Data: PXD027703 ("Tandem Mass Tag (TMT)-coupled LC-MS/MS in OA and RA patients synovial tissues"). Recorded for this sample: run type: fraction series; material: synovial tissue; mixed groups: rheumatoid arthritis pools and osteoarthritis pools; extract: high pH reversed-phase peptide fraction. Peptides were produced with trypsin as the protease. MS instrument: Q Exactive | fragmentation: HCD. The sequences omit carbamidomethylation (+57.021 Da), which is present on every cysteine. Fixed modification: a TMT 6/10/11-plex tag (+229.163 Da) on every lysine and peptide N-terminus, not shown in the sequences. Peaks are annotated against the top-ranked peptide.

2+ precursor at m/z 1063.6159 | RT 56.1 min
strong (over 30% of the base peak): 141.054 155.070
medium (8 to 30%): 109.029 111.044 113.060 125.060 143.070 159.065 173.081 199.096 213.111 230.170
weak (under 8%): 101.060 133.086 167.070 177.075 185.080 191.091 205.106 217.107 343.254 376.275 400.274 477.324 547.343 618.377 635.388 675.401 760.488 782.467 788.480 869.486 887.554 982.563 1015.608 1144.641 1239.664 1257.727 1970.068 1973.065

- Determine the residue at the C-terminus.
  Lysine (K).

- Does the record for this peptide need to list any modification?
  No, nothing to report.

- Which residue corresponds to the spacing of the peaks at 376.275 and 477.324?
  The two peaks differ by 101.049; this matches threonine (T), residue mass 101.048.

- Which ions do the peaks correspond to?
  376.275 is y1, 477.324 is y2, 635.388 is y4, 782.467 is y5, 869.486 is y6, 982.563 is y7, 1239.664 is y9, 343.254 is b1, 400.274 is b2, 547.343 is b3, 618.377 is b4, 675.401 is b5, 788.480 is b6, 887.554 is b7, 1015.608 is b8, 1144.641 is b9, 1257.727 is b10, 760.488 is a6, 230.170 is whole tag

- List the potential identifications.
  {"LGFAGLVQEISFGTTK": "99%"}

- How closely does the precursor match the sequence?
  From the calculated m/z, 1063.6167, an error of -0.8 ppm follows.